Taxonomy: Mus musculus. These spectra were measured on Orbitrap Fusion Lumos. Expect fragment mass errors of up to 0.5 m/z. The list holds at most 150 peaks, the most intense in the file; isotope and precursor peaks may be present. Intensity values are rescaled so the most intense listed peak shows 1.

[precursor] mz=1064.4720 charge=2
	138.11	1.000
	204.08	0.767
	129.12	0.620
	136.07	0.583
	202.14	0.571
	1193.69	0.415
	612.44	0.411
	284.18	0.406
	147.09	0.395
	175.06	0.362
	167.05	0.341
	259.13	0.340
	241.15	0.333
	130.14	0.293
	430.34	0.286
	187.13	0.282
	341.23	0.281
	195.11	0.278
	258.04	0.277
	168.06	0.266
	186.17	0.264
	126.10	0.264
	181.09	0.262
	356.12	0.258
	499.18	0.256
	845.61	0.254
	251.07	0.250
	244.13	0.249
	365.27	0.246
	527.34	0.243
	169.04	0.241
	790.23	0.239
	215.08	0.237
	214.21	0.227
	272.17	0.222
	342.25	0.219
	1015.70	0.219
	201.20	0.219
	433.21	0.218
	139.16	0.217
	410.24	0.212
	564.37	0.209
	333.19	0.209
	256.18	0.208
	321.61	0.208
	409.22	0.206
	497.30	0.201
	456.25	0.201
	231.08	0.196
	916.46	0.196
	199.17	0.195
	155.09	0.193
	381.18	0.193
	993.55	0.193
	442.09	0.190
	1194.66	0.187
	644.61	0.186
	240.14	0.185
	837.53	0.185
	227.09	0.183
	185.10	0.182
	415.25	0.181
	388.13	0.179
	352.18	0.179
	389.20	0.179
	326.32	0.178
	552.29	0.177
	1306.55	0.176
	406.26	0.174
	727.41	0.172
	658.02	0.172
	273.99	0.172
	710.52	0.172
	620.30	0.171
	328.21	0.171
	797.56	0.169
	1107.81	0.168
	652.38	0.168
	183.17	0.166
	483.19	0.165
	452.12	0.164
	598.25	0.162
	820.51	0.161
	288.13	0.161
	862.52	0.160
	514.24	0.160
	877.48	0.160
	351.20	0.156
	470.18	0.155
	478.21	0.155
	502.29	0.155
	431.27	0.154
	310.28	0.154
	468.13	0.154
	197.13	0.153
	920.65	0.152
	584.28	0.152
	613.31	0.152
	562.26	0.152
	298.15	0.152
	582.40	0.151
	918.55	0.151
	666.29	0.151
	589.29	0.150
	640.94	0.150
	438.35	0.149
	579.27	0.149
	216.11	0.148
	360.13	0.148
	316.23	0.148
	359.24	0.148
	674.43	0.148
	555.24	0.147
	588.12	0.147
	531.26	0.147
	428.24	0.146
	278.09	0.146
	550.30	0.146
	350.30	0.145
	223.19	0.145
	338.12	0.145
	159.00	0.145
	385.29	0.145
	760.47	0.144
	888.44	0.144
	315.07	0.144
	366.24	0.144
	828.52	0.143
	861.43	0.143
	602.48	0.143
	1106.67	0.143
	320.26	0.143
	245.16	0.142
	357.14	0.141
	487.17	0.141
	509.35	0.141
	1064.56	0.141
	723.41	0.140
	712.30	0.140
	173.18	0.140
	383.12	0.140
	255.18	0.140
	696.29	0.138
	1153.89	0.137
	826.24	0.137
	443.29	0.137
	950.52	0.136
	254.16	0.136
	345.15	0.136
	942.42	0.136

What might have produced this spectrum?
  SNYSGSQLSLHEDLS[+79.9663]PWK: confident, 99%

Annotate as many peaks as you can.
y1-H2O 129.12, imm. Y 136.07, y1 147.09, imm. W 159.00, b2-NH3 185.10, b2 202.14, y2 333.19, b3 365.27, y3 430.34, b4 452.12, b5 509.35, b6-NH3 or y4-H2O 579.27, y5-H3PO4 612.44, y5-H3PO4 M+1 613.31, y6-H3PO4 727.41, b8 837.53, y8-H3PO4 993.55, y9-H3PO4 1106.67, y10-H3PO4 1193.69, y10-H3PO4 M+1 1194.66

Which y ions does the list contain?
y1, y2 and y3.

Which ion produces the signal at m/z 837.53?
The peak at m/z 837.53 comes from b8, that is, the first 8 residues (SNYSGSQL), charge 1+.

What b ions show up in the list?
b2, b3, b4, b5 and b8.

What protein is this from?
Protein unc-13 homolog C (Unc13c, Q8K0T7), residues 633 to 650.